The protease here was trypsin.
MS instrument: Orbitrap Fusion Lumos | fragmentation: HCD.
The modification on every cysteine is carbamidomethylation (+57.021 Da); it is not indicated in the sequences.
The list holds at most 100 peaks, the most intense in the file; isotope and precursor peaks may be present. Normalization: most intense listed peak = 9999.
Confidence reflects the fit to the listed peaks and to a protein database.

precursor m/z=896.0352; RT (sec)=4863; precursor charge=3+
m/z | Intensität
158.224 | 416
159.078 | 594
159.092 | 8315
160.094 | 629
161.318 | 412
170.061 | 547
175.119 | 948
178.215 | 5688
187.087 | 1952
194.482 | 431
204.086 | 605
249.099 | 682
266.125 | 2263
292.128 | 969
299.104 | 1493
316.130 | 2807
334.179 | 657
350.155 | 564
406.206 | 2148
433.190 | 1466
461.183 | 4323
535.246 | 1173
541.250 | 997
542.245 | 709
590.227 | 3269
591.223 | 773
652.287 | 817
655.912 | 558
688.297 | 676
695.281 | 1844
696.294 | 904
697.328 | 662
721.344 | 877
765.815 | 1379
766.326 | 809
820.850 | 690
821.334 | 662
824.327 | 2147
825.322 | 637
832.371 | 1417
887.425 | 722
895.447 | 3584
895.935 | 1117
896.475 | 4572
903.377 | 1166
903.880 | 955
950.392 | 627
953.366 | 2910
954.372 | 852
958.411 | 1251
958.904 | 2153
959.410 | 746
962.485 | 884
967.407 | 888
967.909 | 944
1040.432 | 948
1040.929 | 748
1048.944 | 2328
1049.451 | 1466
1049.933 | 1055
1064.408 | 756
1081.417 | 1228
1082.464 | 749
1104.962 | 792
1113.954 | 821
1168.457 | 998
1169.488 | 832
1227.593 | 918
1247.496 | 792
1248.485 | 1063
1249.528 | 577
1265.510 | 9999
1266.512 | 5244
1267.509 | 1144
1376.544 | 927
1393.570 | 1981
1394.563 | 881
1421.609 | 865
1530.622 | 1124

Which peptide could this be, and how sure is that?
1. (-17.03)-QYWEYQFQHQPSQEECEGSSR: 99%

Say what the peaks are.
159.092	imm(W)
160.094	imm(W) isotope
175.119	y1
266.125	int(QH)
292.128	int(YQ)
316.130	int(WE)
406.206	y4
433.190	a3
461.183	b3
535.246	y5
541.250	int(QFQH)
590.227	b4
695.281	y6
765.815	y13++
820.850	y14-H2O++
821.334	y14-NH3++
824.327	y7
903.377	y15++
903.880	y15++ isotope
953.366	y8
954.372	y8 isotope
958.411	y16-H2O++
958.904	y16-NH3++
959.410	y16-NH3++ isotope
967.407	y16++
967.909	y16++ isotope
1040.432	y17-NH3++
1040.929	y17-NH3++ isotope
1048.944	y17++
1049.451	y17++ isotope
1064.408	y9-NH3
1081.417	y9
1168.457	y10
1247.496	y11-H2O
1248.485	y11-NH3
1265.510	y11
1266.512	y11 isotope
1267.509	y11 2nd isotope
1376.544	y12-NH3
1393.570	y12
1394.563	y12 isotope
1530.622	y13

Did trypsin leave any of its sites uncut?
There are none.

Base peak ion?
It is y11 at m/z 1265.510: the last 11 residues (PSQEECEGSSR), charge 1+.

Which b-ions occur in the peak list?
b3 and b4.